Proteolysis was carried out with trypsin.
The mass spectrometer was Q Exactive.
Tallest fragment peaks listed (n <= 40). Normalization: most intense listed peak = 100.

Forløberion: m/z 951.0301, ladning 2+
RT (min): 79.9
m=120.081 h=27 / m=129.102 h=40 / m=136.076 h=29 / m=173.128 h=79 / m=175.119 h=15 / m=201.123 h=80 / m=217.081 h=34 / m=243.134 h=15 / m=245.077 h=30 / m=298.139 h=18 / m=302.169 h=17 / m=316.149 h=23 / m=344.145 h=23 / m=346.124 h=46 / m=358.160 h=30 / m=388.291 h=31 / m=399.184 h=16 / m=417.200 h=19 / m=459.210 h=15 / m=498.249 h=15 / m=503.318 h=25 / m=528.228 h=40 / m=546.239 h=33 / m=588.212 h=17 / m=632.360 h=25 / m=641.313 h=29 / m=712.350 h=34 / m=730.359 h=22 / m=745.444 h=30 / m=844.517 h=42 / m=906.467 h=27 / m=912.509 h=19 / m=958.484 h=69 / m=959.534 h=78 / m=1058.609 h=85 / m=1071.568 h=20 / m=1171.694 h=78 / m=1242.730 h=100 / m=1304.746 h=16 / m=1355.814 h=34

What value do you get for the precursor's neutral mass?
1900.046 Da [(m/z − 1.00728) × 2].

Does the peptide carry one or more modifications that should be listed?
No, nothing to report.

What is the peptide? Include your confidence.
SLTDELALVDVLEDKLK, probability 0.99

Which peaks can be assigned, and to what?
| m/z | ion |
|---|---|
| 388.291 | y3 |
| 503.318 | y4 |
| 632.360 | y5 |
| 745.444 | y6 |
| 844.517 | y7 |
| 959.534 | y8 |
| 1058.609 | y9 |
| 1171.694 | y10 |
| 1242.730 | y11 |
| 1355.814 | y12 |
| 201.123 | b2 |
| 302.169 | b3 |
| 417.200 | b4 |
| 546.239 | b5 |
| 730.359 | b7 |
| 129.102 | y1-H2O |
| 399.184 | b4-H2O |
| 528.228 | b5-H2O |
| 641.313 | b6-H2O |
| 712.350 | b7-H2O |
| 173.128 | a2 |
| 217.081 | internal TD |
| 243.134 | internal EL |
| 245.077 | internal DE |
| 346.124 | internal TDE |
| 358.160 | internal DEL |
| 459.210 | internal LTDE |